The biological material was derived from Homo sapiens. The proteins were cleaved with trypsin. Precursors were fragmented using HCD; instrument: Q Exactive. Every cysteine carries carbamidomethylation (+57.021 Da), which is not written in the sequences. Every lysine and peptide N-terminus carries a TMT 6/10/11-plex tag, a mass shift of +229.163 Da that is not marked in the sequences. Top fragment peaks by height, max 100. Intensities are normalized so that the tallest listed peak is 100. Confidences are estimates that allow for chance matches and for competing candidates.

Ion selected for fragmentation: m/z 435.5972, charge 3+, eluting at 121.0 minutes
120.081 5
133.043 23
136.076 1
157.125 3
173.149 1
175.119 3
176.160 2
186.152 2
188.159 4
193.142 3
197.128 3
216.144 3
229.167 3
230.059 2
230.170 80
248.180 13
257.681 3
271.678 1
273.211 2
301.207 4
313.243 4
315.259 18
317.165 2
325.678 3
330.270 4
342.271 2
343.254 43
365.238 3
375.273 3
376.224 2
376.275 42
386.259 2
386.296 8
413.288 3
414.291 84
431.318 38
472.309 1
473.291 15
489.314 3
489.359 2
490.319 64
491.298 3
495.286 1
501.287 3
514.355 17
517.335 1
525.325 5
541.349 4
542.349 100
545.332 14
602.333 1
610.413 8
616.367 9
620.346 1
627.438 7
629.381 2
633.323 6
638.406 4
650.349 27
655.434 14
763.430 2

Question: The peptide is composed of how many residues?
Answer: Its length is 7 residues.

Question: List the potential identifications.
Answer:
1. IAQLCNK: 99%

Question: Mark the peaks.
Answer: 133.043 imm(C(cam)); 230.170 cleaved tag; 315.259 a1; 317.165 y3-17(2+); 325.678 y3(2+); 343.254 b1; 376.275 y1; 386.296 a2; 414.291 b2; 472.309 y2-18; 473.291 y2-17; 490.319 y2; 514.355 a3; 525.325 b3-17; 542.349 b3; 627.438 a4; 633.323 y3-17; 638.406 b4-17; 650.349 y3; 655.434 b4; 763.430 y4